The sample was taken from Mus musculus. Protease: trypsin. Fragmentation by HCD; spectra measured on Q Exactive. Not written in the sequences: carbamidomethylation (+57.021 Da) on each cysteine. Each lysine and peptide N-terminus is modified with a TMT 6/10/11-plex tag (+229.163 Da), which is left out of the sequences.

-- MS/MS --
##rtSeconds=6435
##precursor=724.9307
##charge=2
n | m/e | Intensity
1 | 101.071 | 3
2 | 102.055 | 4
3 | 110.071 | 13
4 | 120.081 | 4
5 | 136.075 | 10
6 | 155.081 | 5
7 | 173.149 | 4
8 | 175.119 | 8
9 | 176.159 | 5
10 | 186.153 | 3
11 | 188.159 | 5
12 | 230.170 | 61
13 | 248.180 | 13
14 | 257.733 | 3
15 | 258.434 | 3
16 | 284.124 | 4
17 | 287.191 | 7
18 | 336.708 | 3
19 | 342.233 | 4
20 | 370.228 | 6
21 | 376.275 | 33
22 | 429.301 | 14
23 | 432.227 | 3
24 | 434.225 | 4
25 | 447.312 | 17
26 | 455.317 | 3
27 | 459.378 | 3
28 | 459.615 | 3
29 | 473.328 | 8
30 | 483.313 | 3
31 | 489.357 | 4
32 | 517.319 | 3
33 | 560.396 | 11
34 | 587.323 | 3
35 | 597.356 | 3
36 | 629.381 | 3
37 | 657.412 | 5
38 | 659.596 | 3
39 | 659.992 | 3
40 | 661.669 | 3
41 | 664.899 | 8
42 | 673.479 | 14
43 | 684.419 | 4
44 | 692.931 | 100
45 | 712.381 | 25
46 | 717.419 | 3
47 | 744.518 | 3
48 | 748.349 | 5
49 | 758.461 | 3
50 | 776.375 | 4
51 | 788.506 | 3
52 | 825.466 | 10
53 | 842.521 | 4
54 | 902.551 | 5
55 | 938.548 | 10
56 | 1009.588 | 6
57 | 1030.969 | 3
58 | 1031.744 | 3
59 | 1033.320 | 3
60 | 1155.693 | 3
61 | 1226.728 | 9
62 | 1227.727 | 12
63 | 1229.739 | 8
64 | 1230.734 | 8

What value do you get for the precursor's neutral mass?
Neutral mass: 1447.847 Da; formula: (m/z − 1.00728) × 2.

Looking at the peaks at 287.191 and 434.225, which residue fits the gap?
The spacing of 147.034 matches methionine (M) with oxidation, whose residue mass is 147.035.

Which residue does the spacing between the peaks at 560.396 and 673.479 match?
Between the peaks lies a gap of 113.083, matching leucine or isoleucine (L/I), for which the residue mass is 113.084.

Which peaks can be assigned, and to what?
whole tag 230.17
b1 287.19
b2-64 370.23
y1 376.28
y2-18 429.30
b2 434.23
y2 447.31
b3-64 483.31
y3 560.40
b4-64 597.36
y4 673.48
p-64^2+ 692.93
b5-64 712.38
b5 776.38
y5 788.51
b6-64 825.47
y6 902.55
b7-64 938.55
b8-64 1009.59

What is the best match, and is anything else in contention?
GM[+15.9949]INDLLAK
Posterior probability: 0.99

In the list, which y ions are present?
y1, y2, y3, y4, y5 and y6.